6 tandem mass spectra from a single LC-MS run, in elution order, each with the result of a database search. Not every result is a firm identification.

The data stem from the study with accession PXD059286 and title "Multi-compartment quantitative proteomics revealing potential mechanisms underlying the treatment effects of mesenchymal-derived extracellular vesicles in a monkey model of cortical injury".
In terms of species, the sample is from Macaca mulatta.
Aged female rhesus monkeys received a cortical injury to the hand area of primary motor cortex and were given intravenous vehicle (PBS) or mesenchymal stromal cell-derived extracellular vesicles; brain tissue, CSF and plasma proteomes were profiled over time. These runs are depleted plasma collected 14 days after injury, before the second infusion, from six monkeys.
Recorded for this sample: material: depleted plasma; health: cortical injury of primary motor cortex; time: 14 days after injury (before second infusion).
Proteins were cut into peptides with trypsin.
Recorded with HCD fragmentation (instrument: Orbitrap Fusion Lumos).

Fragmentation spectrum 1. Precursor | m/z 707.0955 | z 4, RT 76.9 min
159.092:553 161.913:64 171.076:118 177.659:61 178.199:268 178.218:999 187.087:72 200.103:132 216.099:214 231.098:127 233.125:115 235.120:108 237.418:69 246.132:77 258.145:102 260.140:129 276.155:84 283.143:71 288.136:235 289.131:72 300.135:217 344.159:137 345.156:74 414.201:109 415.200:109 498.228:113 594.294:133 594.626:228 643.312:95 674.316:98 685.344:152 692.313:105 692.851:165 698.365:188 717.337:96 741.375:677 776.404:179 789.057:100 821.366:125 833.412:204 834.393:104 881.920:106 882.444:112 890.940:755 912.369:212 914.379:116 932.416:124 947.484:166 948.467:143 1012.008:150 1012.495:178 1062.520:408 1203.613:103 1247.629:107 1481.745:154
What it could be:
1) SGAQATWTELPW(ox)PHEKVDGALC(cam)VEK (prob. 65%)
2) SGAQATWTELP(ox)WPHEKVDGALC(cam)VEK (prob. 10%)
Too few site-determining ions to place the modification firmly.
Observed mass: 2824.353 Da
Interpreted peaks, assuming the first:
159.092 553 imm(W)
161.913 64 unknown
171.076 118 unknown
177.659 61 unknown
178.199 268 unknown
178.218 999 unknown
187.087 72 unknown
200.103 132 internal AQ
216.099 214 b3
231.098 127 internal TE
233.125 115 unknown
235.120 108 internal PH
237.418 69 unknown
246.132 77 unknown
258.145 102 y2-18
260.140 129 internal TW-28
276.155 84 y2
283.143 71 unknown
288.136 235 internal TW
289.131 72 unknown
300.135 217 internal PW(ox)
344.159 137 b4
345.156 74 unknown
414.201 109 unknown
415.200 109 b5
498.228 113 b6-18
594.294 133 y15(3+)
594.626 228 y15(3+) M+1
643.312 95 unknown
674.316 98 unknown
685.344 152 unknown
692.313 105 unknown
692.851 165 y12(2+)
698.365 188 unknown
717.337 96 unknown
741.375 677 y13(2+)
776.404 179 y7
789.057 100 unknown
821.366 125 unknown
833.412 204 y14-18(2+)
834.393 104 unknown
881.920 106 y15-18(2+)
882.444 112 unknown
890.940 755 y15(2+)
912.369 212 unknown
914.379 116 unknown
932.416 124 b9
947.484 166 y16(2+)
948.467 143 unknown
1012.008 150 y17(2+)
1012.495 178 unknown
1062.520 408 y18(2+)
1203.613 103 unknown
1247.629 107 y11
1481.745 154 y13

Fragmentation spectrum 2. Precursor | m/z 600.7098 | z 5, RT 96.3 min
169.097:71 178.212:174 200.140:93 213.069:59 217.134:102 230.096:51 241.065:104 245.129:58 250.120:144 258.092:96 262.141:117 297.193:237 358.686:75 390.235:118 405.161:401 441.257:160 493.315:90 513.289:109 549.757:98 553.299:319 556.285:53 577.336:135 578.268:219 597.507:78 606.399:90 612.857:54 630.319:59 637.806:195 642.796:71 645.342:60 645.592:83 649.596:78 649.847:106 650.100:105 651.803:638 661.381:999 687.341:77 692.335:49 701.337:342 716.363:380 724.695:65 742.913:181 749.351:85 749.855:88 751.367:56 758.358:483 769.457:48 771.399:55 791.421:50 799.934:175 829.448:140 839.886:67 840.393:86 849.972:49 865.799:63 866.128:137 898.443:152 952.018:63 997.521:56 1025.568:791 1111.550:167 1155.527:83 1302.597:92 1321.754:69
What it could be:
1) C(cam)PFPLRPDN(deam)GFVNYPAKPVLYYKDK (prob. 95%)
Precursor mass error: +2.5 ppm; Matched intensity: 79%; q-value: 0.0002; Observed mass: 2998.513 Da
Interpreted peaks:
169.097 71 internal PA
178.212 174 unknown
200.140 93 internal AK
213.069 59 unknown
217.134 102 internal PF-28
230.096 51 a2
241.065 104 unknown
245.129 58 internal PF
250.120 144 unknown
258.092 96 b2
262.141 117 y2
297.193 237 internal PAK
358.686 75 y5(2+)
390.235 118 y3
405.161 401 b3
441.257 160 y11(3+)
493.315 90 internal PAKPV
513.289 109 y8(2+)
549.757 98 b9(2+)
553.299 319 y4
556.285 53 unknown
577.336 135 y9(2+)
578.268 219 b10(2+)
597.507 78 unknown
606.399 90 internal PAKPVL
612.857 54 y10(2+)
630.319 59 unknown
637.806 195 unknown
642.796 71 b11-18(2+)
645.342 60 unknown
645.592 83 unknown
649.596 78 unknown
649.847 106 unknown
650.100 105 unknown
651.803 638 b11(2+)
661.381 999 y11(2+)
687.341 77 unknown
692.335 49 b12-18(2+)
701.337 342 b12(2+)
716.363 380 y5
724.695 65 unknown
742.913 181 y12(2+)
749.351 85 b13-18(2+)
749.855 88 b13-18(2+) M+1
751.367 56 unknown
758.358 483 b13(2+)
769.457 48 unknown
771.399 55 b6
791.421 50 y13-17(2+)
799.934 175 y13(2+)
829.448 140 y6
839.886 67 b14(2+)
840.393 86 b14(2+) M+1
849.972 49 unknown
865.799 63 y22(3+)
866.128 137 y22(3+) M+1
898.443 152 unknown
952.018 63 unknown
997.521 56 unknown
1025.568 791 y8
1111.550 167 unknown
1155.527 83 b10
1302.597 92 b11
1321.754 69 y11

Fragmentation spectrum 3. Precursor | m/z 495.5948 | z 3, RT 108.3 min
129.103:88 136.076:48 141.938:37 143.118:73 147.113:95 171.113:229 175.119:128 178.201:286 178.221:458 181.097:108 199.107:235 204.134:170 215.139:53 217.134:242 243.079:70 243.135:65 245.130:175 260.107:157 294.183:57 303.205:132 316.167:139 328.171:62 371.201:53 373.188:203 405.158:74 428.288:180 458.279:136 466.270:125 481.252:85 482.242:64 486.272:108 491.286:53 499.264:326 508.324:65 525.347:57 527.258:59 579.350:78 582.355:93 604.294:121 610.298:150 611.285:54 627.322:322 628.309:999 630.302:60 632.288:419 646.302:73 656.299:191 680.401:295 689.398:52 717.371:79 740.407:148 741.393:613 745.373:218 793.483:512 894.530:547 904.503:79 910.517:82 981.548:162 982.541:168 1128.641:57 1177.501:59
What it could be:
1) VC(cam)PFAGILE(-h2o)NGAVR (prob. 80%)
Observed mass: 1483.763 Da
Interpreted peaks:
129.103 88 unknown
136.076 48 unknown
141.938 37 unknown
143.118 73 unknown
147.113 95 unknown
171.113 229 unknown
175.119 128 y1
178.201 286 unknown
178.221 458 unknown
181.097 108 unknown
199.107 235 unknown
204.134 170 unknown
215.139 53 unknown
217.134 242 unknown
243.079 70 unknown
243.135 65 unknown
245.130 175 unknown
260.107 157 b2
294.183 57 unknown
303.205 132 unknown
316.167 139 internal PFA
328.171 62 unknown
371.201 53 unknown
373.188 203 internal PFAG
405.158 74 internal C(cam)PF
428.288 180 unknown
458.279 136 unknown
466.270 125 unknown
481.252 85 unknown
482.242 64 unknown
486.272 108 internal PFAGI
491.286 53 unknown
499.264 326 y5-17
508.324 65 unknown
525.347 57 unknown
527.258 59 unknown
579.350 78 unknown
582.355 93 unknown
604.294 121 a6
610.298 150 y6-17
611.285 54 unknown
627.322 322 y6
628.309 999 unknown
630.302 60 unknown
632.288 419 b6
646.302 73 unknown
656.299 191 unknown
680.401 295 unknown
689.398 52 unknown
717.371 79 unknown
740.407 148 y7
741.393 613 unknown
745.373 218 b7
793.483 512 unknown
894.530 547 unknown
904.503 79 unknown
910.517 82 y9
981.548 162 y10
982.541 168 unknown
1128.641 57 unknown
1177.501 59 unknown

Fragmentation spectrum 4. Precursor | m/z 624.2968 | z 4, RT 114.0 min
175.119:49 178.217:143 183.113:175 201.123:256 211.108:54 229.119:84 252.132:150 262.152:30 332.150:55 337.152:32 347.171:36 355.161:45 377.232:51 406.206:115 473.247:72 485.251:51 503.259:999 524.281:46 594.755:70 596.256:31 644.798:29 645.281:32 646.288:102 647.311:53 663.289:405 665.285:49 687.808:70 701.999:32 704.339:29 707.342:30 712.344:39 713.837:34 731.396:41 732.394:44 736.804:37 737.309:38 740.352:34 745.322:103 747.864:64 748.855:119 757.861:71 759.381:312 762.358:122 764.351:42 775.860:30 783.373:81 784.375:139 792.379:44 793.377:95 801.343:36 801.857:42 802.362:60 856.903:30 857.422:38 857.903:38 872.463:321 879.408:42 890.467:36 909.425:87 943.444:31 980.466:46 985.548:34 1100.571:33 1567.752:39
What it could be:
1) EVGSPHGIILDSVDAAFVC(cam)PGSSR and an aluminium ion in place of three protons (+23.958 Da), position not fixed by the fragments (prob. 40%)
Observed mass: 2493.158 Da
Interpreted peaks:
175.119 49 y1
178.217 143 unknown
183.113 175 unknown
201.123 256 a2
211.108 54 b2-18
229.119 84 b2
252.132 150 y5(2+)
262.152 30 y2
332.150 55 y6(2+)
337.152 32 unknown
347.171 36 unknown
355.161 45 b4-18
377.232 51 unknown
406.206 115 y4
473.247 72 unknown
485.251 51 y5-18
503.259 999 y5
524.281 46 unknown
594.755 70 unknown
596.256 31 unknown
644.798 29 unknown
645.281 32 y12(2+)
646.288 102 unknown
647.311 53 unknown
663.289 405 y6
665.285 49 unknown
687.808 70 unknown
701.999 32 unknown
704.339 29 unknown
707.342 30 unknown
712.344 39 unknown
713.837 34 unknown
731.396 41 unknown
732.394 44 unknown
736.804 37 unknown
737.309 38 y14-18(2+)
740.352 34 unknown
745.322 103 unknown
747.864 64 unknown
748.855 119 b15-18(2+)
757.861 71 b15(2+)
759.381 312 b8-18
762.358 122 y7
764.351 42 unknown
775.860 30 unknown
783.373 81 unknown
784.375 139 b16-18(2+)
792.379 44 unknown
793.377 95 b16(2+)
801.343 36 unknown
801.857 42 unknown
802.362 60 unknown
856.903 30 unknown
857.422 38 unknown
857.903 38 b17-18(2+)
872.463 321 b9-18
879.408 42 unknown
890.467 36 b9
909.425 87 y8
943.444 31 unknown
980.466 46 y9
985.548 34 b10-18
1100.571 33 b11-18
1567.752 39 unknown

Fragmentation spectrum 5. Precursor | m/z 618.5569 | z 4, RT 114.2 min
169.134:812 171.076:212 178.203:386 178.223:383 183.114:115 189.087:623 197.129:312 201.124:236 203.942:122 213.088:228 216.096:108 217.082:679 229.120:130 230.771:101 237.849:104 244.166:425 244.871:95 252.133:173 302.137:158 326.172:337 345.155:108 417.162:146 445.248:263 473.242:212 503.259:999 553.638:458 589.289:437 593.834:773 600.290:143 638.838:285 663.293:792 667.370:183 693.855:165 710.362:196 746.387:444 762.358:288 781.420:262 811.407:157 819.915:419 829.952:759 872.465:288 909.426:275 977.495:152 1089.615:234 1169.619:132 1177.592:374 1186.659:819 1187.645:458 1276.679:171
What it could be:
1) EVGSPHGIILDSVDAAFVC(cam)PGSSR isolated at M+1 (prob. 90%)
Matched intensity: 23%; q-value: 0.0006; Observed mass: 2470.198 Da (M+1 peak)
Interpreted peaks:
169.134 812 unknown
171.076 212 unknown
178.203 386 unknown
178.223 383 unknown
183.114 115 unknown
189.087 623 unknown
197.129 312 unknown
201.124 236 a2
203.942 122 unknown
213.088 228 unknown
216.096 108 unknown
217.082 679 unknown
229.120 130 b2
230.771 101 unknown
237.849 104 unknown
244.166 425 unknown
244.871 95 unknown
252.133 173 y5(2+)
302.137 158 internal DSV
326.172 337 unknown
345.155 108 unknown
417.162 146 internal DSVD
445.248 263 unknown
473.242 212 unknown
503.259 999 y5
553.638 458 unknown
589.289 437 unknown
593.834 773 unknown
600.290 143 unknown
638.838 285 unknown
663.293 792 y6
667.370 183 unknown
693.855 165 unknown
710.362 196 b14(2+)
746.387 444 unknown
762.358 288 y7
781.420 262 unknown
811.407 157 unknown
819.915 419 unknown
829.952 759 unknown
872.465 288 b9-18
909.426 275 y8
977.495 152 unknown
1089.615 234 unknown
1169.619 132 unknown
1177.592 374 unknown
1186.659 819 unknown
1187.645 458 unknown
1276.679 171 unknown

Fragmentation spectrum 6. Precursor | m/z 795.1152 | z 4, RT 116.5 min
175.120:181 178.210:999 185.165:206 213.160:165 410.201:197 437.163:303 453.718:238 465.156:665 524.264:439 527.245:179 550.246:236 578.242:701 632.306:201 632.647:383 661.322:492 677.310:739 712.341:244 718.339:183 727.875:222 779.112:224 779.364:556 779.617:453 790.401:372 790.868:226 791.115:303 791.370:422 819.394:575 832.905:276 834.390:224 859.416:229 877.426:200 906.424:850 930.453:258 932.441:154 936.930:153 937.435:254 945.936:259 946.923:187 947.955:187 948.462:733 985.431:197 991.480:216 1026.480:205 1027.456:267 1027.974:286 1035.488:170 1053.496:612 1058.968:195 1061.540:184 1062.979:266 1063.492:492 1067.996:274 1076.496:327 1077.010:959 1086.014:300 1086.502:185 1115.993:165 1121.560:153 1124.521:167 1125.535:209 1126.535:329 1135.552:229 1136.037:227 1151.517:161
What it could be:
1) C(pyrocam)SPHLVLSALM(ox)SDNHGATYAFSGTHYWR (prob. 70%)
Observed mass: 3176.432 Da
Interpreted peaks:
175.120 181 y1
178.210 999 unknown
185.165 206 internal LV-28
213.160 165 internal LV
410.201 197 y6(2+)
437.163 303 a4
453.718 238 y7(2+)
465.156 665 b4
524.264 439 y3
527.245 179 y8(2+)
550.246 236 a5
578.242 701 b5
632.306 201 unknown
632.647 383 unknown
661.322 492 y4
677.310 739 b6
712.341 244 unknown
718.339 183 unknown
727.875 222 unknown
779.112 224 parent-64(4+)
779.364 556 parent-64(4+) M+1
779.617 453 parent-64(4+) M+2
790.401 372 b7
790.868 226 parent-17(4+)
791.115 303 parent-17(4+) M+1
791.370 422 parent-17(4+) M+2
819.394 575 y6
832.905 276 unknown
834.390 224 y22(3+)
859.416 229 b8-18
877.426 200 b8
906.424 850 y7
930.453 258 b9-18
932.441 154 unknown
936.930 153 b18-18(2+)
937.435 254 b18-18(2+) M+1
945.936 259 b18(2+)
946.923 187 unknown
947.955 187 unknown
948.462 733 b9
985.431 197 y17(2+)
991.480 216 unknown
1026.480 205 unknown
1027.456 267 b19(2+)
1027.974 286 unknown
1035.488 170 y8-18
1053.496 612 y8
1058.968 195 y18(2+)
1061.540 184 b10
1062.979 266 b20(2+)
1063.492 492 unknown
1067.996 274 unknown
1076.496 327 unknown
1077.010 959 unknown
1086.014 300 unknown
1086.502 185 unknown
1115.993 165 unknown
1121.560 153 unknown
1124.521 167 y9
1125.535 209 y9 M+1
1126.535 329 unknown
1135.552 229 unknown
1136.037 227 unknown
1151.517 161 unknown